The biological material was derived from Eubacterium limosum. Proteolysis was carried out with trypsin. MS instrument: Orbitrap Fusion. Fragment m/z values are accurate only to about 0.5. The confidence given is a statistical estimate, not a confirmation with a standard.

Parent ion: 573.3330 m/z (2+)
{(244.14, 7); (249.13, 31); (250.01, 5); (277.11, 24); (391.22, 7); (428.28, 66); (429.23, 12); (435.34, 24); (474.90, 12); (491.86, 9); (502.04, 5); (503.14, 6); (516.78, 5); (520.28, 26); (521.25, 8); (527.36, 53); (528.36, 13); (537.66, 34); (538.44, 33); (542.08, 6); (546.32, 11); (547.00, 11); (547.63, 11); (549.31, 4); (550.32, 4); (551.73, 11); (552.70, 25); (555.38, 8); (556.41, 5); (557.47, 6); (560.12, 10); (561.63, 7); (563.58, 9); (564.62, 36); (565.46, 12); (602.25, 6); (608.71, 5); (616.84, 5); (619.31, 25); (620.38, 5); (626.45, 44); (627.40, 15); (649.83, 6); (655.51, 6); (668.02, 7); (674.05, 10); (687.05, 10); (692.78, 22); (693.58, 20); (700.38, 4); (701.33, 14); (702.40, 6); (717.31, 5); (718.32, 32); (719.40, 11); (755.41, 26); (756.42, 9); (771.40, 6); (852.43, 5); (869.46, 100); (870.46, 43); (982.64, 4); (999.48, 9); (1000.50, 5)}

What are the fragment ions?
[(249.13, "a2"), (277.11, "b2"), (391.22, "b3"), (428.28, "y4"), (429.23, "y4 iso1"), (435.34, "y8^2"), (491.86, "y9^2"), (503.14, "b4-NH3"), (520.28, "b4"), (521.25, "b4 iso1"), (527.36, "y5"), (528.36, "y5 iso1"), (564.62, "p-H2O^2"), (602.25, "b5-NH3"), (619.31, "b5"), (620.38, "b5 iso1"), (626.45, "y6"), (627.40, "y6 iso1"), (700.38, "b6-H2O"), (701.33, "b6-NH3"), (702.40, "b6-NH3 iso1"), (718.32, "b6"), (719.40, "b6 iso1"), (755.41, "y7"), (756.42, "y7 iso1"), (852.43, "y8-NH3"), (869.46, "y8"), (870.46, "y8 iso1"), (999.48, "b9"), (1000.50, "b9 iso1")]

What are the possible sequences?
{"YLNEVVPALK": "99%"}